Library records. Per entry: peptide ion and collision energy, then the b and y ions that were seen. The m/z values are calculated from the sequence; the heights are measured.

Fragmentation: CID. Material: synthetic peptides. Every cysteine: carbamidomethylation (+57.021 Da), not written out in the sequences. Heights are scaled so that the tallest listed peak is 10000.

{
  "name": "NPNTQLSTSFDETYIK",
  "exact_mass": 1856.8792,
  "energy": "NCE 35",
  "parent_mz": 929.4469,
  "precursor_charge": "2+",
  "mzs": [326.146,423.260,427.194,524.308,555.252,595.782,652.324,653.350,668.336,716.354,755.368,766.878,768.377,823.899,856.416,872.425,915.446,943.448,1002.478,1090.516,1103.526,1190.558,1205.543,1303.642,1334.586,1431.700,1435.634,1532.748,1598.697,1646.791,1711.781],
  "intensities": [416,1514,603,1584,1370,288,1522,2035,3960,410,1255,434,2661,1211,1184,8975,2969,203,4185,407,4229,10000,825,5103,549,1897,364,2520,221,235,681],
  "ion": ["b3","y3","b4","y4","b5","y10(2+)","y11(2+)","y5","b6","y12(2+)","b7","y13(2+)","y6","y14(2+)","b8","y15(2+)","y7","b9","y8","b10","y9","y10","b11","y11","b12","y12","b13","y13","b14","y14","b15"]
}

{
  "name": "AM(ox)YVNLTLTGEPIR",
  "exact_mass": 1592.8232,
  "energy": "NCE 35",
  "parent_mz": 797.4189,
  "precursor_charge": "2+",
  "mzs": [219.080,288.203,382.143,385.256,393.229,481.212,500.295,514.298,557.317,571.320,595.254,672.367,688.383,708.339,761.900,785.452,809.386,886.499,922.470,999.583,1023.518,1080.539,1113.626,1209.582,1212.695,1375.758,1419.719],
  "intensities": [6,55,1832,6616,17,1720,67,2908,22,7847,827,8989,617,4443,244,4812,1030,10000,2864,2791,2754,1133,8428,5439,2415,3423,891],
  "ion": ["b2","y2","b3","y3","y7(2+)","b4","y9(2+)","y4","y10(2+)","y5","b5","y6","y12(2+)","b6","y13(2+)","y7","b7","y8","b8","y9","b9","b10","y10","b11","y11","y12","b13"]
}

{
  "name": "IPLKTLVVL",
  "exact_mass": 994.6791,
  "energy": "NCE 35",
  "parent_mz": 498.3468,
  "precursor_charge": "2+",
  "mzs": [211.144,231.170,324.228,330.239,333.731,383.265,393.278,432.799,441.805,443.323,452.323,544.370,553.371,666.455,672.465,765.523,785.549,864.592,882.602],
  "intensities": [493,1764,197,131,10,792,65,7129,10000,187,224,46,67,523,372,4807,1461,3506,1092],
  "ion": ["b2","y2","b3","y3","b6(2+)","b7(2+)","y7(2+)","b8(2+)","y8(2+)","y4","b4","y5","b5","b6","y6","b7","y7","b8","y8"]
}

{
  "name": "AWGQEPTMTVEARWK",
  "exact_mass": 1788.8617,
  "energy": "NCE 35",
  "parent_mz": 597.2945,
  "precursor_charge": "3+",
  "mzs": [167.100,245.150,258.124,280.669,315.145,333.192,345.190,443.204,445.248,489.293,510.768,560.330,561.292,572.246,609.819,669.299,674.340,689.373,738.369,766.880,770.347,788.441,822.385,889.489,901.387,1002.435,1020.530,1121.577,1230.546,1301.583,1347.673],
  "intensities": [2,19,1055,7,79,13,10,86,18,18,97,49,73,144,535,13,870,35,501,10000,38,63,31,22,13,3,7,3,1,1,1],
  "ion": ["y2(2+)","y3(2+)","b2","y4(2+)","b3","y2","y5(2+)","b4","y7(2+)","y3","y8(2+)","y4","y9(2+)","b5","y10(2+)","b6","y11(2+)","y5","y12(2+)","y13(2+)","b7","y6","b14(2+)","y7","b8","b9","y8","y9","b11","b12","y11"]
}

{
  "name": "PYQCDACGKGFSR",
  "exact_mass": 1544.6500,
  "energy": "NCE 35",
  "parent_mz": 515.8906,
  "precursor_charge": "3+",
  "mzs": [175.119,205.113,261.123,262.151,297.672,326.182,389.182,406.198,409.219,441.716,466.241,499.230,540.716,549.213,569.226,579.245,594.336,643.274,651.357,664.240,724.806,735.277,811.388,882.425,895.307,952.329,997.452,1080.424,1157.483,1285.541],
  "intensities": [122,26,1737,426,106,297,1121,863,240,7422,2510,1200,18,236,82,3657,453,10000,1186,2397,8540,272,404,316,159,119,208,14,151,2],
  "ion": ["y1","y3(2+)","b2","y2","y5(2+)","y6(2+)","b3","y7(2+)","y3","y8(2+)","y4","y9(2+)","b9(2+)","b4","b10(2+)","y10(2+)","y5","y11(2+)","y6","b5","y12(2+)","b6","y7","y8","b7","b8","y9","b9","y10","y11"]
}